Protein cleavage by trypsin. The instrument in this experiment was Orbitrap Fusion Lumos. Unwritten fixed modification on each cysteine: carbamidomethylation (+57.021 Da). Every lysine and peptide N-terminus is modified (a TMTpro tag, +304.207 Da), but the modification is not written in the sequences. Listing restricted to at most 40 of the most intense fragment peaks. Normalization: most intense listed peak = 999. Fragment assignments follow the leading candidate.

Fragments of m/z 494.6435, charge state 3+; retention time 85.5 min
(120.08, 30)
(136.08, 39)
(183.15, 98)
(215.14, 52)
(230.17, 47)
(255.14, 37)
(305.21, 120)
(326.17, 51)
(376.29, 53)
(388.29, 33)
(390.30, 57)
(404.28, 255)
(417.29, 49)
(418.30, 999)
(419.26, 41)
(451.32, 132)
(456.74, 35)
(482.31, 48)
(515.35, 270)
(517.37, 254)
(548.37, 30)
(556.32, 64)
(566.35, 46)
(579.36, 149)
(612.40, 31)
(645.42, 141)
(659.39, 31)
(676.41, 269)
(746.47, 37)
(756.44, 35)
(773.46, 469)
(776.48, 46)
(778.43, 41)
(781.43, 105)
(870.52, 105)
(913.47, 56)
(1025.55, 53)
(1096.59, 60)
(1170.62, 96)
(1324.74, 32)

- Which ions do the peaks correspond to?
  482.31 y4; 579.36 y5 +P; 676.41 y6 +P; 773.46 y7 +P; 870.52 y8 +P; 418.30 b1 +L; 515.35 b2 +P; 612.40 b3 +P; 255.14 y2-NH3; 659.39 y6-NH3; 756.44 y7-NH3; 390.30 a1; 305.21 whole tag

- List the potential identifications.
  * LPPPPPPPLPR [99%]